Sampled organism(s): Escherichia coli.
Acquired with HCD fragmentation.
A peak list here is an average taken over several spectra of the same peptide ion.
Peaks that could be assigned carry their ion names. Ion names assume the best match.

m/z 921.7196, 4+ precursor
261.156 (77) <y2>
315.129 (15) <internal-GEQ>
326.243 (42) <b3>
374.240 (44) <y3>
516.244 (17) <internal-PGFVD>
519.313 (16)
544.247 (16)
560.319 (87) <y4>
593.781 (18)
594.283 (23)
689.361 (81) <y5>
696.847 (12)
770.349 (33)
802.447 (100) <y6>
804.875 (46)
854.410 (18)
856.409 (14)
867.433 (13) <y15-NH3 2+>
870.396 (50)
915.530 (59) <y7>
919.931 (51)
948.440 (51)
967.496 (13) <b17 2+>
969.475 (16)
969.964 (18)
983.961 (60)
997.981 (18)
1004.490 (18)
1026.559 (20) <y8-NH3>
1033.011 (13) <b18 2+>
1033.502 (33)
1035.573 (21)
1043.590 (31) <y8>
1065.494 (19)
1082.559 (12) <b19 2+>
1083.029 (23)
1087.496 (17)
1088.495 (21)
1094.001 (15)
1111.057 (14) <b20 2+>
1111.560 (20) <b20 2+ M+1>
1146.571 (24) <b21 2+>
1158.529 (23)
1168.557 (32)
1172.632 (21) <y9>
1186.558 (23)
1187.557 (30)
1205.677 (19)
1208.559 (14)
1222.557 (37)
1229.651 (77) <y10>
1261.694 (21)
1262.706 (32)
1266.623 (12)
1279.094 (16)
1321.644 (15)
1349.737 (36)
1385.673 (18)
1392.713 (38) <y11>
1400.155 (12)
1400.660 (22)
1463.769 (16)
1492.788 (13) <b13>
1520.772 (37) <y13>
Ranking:
1. LIVPGFVDTHIHYPQSEMVGAYGEQLLEWLNK - near certain, 99%
Modifications: none; Elemental formula: C171H255N41O48S; Calculated monoisotopic mass: 3682.8494 Da; Share of listed intensity explained: 46%